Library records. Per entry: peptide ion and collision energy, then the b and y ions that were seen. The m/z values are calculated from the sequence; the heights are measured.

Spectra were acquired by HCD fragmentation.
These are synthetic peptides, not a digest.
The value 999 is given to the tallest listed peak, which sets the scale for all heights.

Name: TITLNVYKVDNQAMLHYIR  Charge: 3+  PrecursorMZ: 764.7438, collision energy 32
175.12 : 226 "y1"
215.14 : 999 "b2"
288.20 : 140 "y2"
294.67 : 110 "y4^2"
316.19 : 439 "b3"
351.21 : 78 "y5^2"
416.73 : 30 "y6^2"
451.27 : 310 "y3"
543.31 : 29 "b5"
573.30 : 78 "y9^2"
588.33 : 631 "y4"
630.81 : 64 "y10^2"
642.38 : 52 "b6"
680.35 : 109 "y11^2"
695.37 : 53 "b12^2"
701.41 : 407 "y5"
744.39 : 335 "y12^2"
825.92 : 583 "y13^2"
832.45 : 563 "y6"
875.46 : 240 "y14^2"
903.49 : 422 "y7"
932.48 : 579 "y15^2"
989.02 : 237 "y16^2"
1031.55 : 283 "y8"
1039.55 : 755 "y17^2"
1145.59 : 206 "y9"
1147.64 : 63 "b10"
1260.62 : 354 "y10"
1359.68 : 353 "y11"
1487.78 : 126 "y12"
1650.84 : 24 "y13"

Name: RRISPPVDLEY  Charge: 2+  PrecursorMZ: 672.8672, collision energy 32
182.08 : 20 "y1"
311.12 : 7 "y2"
313.21 : 8 "b2"
354.22 : 28 "b6^2"
403.75 : 32 "b7^2"
424.21 : 3 "y3"
426.29 : 6 "b3"
461.27 : 999 "b8^2"
513.33 : 7 "b4"
517.81 : 59 "b9^2"
582.33 : 200 "b10^2"
707.43 : 2 "b6"
735.36 : 5 "y6"
806.50 : 8 "b7"
832.41 : 42 "y7"
919.44 : 3 "y8"
921.53 : 19 "b8"
1034.61 : 5 "b9"
1163.65 : 3 "b10"
1188.63 : 2 "y10"

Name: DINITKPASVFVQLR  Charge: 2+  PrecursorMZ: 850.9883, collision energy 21
175.12 : 38 "y1"
229.12 : 17 "b2"
343.16 : 294 "b3"
456.25 : 326 "b4"
557.29 : 352 "b5"
572.85 : 63 "y10^2"
623.37 : 75 "y11^2"
662.40 : 32 "y5"
679.91 : 64 "y12^2"
685.39 : 71 "b6"
736.93 : 147 "y13^2"
761.47 : 23 "y6"
793.47 : 218 "y14^2"
848.50 : 26 "y7"
1016.59 : 999 "y9"
1039.58 : 27 "b10"
1144.68 : 159 "y10"
1245.73 : 214 "y11"
1285.72 : 19 "b12"
1526.86 : 21 "b14"

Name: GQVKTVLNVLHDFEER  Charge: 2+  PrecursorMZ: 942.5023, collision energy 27
175.12 : 714 "y1"
186.09 : 999 "b2"
285.16 : 773 "b3"
304.16 : 646 "y2"
514.30 : 343 "b5"
580.27 : 589 "y4"
613.37 : 303 "b6"
695.30 : 300 "y5"
726.45 : 300 "b7"
800.43 : 333 "y13^2"
832.36 : 648 "y6"
945.44 : 533 "y7"
1044.51 : 334 "y8"
1158.55 : 819 "y9"
1271.64 : 612 "y10"
1471.75 : 519 "y12"

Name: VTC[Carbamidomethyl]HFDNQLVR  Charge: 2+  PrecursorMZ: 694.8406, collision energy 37
175.12 : 255 "y1"
201.12 : 45 "b2"
274.19 : 63 "y2"
387.27 : 58 "y3"
498.21 : 39 "b4"
514.77 : 358 "y8^2"
515.33 : 40 "y4"
594.78 : 81 "y9^2"
629.37 : 489 "y5"
645.31 : 71 "y10^2"
744.40 : 455 "y6"
760.31 : 10 "b6"
891.47 : 999 "y7"
1002.41 : 14 "b8"
1028.53 : 362 "y8"
1188.56 : 128 "y9"
1289.61 : 14 "y10"

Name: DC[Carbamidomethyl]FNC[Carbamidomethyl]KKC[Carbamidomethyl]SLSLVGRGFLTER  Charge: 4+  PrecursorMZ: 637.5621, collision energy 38
175.12 : 999 "y1"
276.06 : 438 "b2"
405.21 : 48 "y3"
468.26 : 59 "y8^2"
517.79 : 75 "y9^2"
518.29 : 174 "y4"
574.33 : 195 "y10^2"
617.68 : 76 "y16^3"
617.85 : 668 "y11^2"
671.02 : 175 "y17^3"
674.39 : 428 "y12^2"
709.04 : 117 "y18^3"
717.91 : 559 "y13^2"
722.38 : 125 "y6"
758.06 : 237 "y19^3"
797.92 : 844 "y14^2"
861.97 : 504 "y15^2"
926.02 : 158 "y16^2"
1006.03 : 78 "y17^2"

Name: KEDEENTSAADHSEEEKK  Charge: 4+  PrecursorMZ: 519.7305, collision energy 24
147.11 : 34 "y1"
275.21 : 58 "y2"
381.85 : 69 "y10^3"
410.86 : 85 "y11^3"
423.68 : 99 "b7^2"
444.54 : 69 "y12^3"
467.19 : 42 "b8^2"
501.23 : 61 "y8^2"
502.21 : 102 "b4"
536.75 : 250 "y9^2"
572.27 : 866 "y10^2"
615.78 : 999 "y11^2"
631.26 : 80 "b5"
666.31 : 291 "y12^2"
723.33 : 69 "y13^2"
745.30 : 130 "b6"

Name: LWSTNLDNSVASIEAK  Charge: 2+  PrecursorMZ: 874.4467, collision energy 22
147.11 : 101 "y1"
218.15 : 208 "y2"
300.17 : 644 "b2"
347.19 : 339 "y3"
387.20 : 135 "b3"
460.28 : 87 "y4"
547.31 : 274 "y5"
602.29 : 150 "b5"
618.35 : 324 "y6"
715.38 : 206 "b6"
717.41 : 87 "y7"
724.86 : 229 "y14^2"
804.45 : 145 "y8"
817.90 : 433 "y15^2"
918.49 : 214 "y9"
1033.52 : 834 "y10"
1146.60 : 342 "y11"
1260.64 : 350 "y12"
1361.69 : 306 "y13"
1448.72 : 999 "y14"

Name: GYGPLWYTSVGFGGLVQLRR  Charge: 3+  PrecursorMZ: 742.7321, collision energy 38
175.12 : 564 "y1"
221.09 : 81 "b2"
278.11 : 69 "b3"
488.25 : 48 "b5"
523.32 : 32 "y9^2"
551.83 : 110 "y10^2"
601.36 : 110 "y11^2"
644.88 : 183 "y12^2"
695.40 : 522 "y13^2"
776.93 : 999 "y14^2"
869.97 : 712 "y15^2"
975.04 : 93 "y17^2"
1003.55 : 131 "y18^2"
1102.65 : 38 "y10"